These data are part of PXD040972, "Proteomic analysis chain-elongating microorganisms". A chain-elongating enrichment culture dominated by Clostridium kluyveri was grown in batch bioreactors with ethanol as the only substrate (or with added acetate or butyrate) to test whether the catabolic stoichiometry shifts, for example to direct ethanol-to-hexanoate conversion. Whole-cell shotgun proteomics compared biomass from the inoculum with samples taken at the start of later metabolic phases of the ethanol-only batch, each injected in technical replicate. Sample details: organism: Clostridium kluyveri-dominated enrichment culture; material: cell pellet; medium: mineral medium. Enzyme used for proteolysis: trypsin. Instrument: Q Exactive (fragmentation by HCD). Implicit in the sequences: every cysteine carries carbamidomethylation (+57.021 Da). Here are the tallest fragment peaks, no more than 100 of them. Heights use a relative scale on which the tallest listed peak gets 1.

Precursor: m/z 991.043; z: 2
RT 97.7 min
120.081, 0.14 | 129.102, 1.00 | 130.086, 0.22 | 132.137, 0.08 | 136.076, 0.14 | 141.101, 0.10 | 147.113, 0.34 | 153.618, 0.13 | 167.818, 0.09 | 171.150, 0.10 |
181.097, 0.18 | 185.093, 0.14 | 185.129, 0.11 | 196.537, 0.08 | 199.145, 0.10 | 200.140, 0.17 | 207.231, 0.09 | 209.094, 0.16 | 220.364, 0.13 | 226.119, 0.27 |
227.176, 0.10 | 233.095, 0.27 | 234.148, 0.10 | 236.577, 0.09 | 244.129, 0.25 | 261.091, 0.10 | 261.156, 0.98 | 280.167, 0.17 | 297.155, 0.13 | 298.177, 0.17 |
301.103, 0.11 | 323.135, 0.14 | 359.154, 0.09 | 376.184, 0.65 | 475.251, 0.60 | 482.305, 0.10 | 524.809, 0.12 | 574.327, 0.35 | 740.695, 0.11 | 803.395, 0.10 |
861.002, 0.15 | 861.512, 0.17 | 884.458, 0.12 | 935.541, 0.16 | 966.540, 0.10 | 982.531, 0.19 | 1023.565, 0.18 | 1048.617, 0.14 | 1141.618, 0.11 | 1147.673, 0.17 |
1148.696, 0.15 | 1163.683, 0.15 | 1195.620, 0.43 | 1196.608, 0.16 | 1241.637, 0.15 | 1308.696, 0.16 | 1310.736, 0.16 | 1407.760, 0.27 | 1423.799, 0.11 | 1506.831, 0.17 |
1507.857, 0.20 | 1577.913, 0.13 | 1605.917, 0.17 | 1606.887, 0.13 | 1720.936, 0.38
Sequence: EMPTVLGRPVDLVVVDNK [98%]
Formula: C87H149N23O27S | Share of listed intensity explained: 61% | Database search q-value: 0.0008 | Measured neutral mass: 1980.071 Da | Residues whose order the peaks leave open: E1-M2, P3-L6, G7-R8, P9-D11
Peak annotations:
ion	m/z
y1-H2O	129.102
y2	261.156
y3	376.184
y4	475.251
b11	1195.620
b16	1720.936
y5	574.327
y1	147.113
a2	233.095
b13	1407.760
y2-NH3	244.129
y1-NH3	130.086
precursor-NH3(2+)	982.531
b14	1506.831
b15	1605.917
internal PTV-H2O	280.167
internal PTV	298.177
y12	1310.736
b12	1308.696
y16(2+)	861.002
y15-NH3	1606.887
a15	1577.913
b8	884.458
b2	261.091
internal VV-CO	171.150
internal VV	199.145
y3-NH3	359.154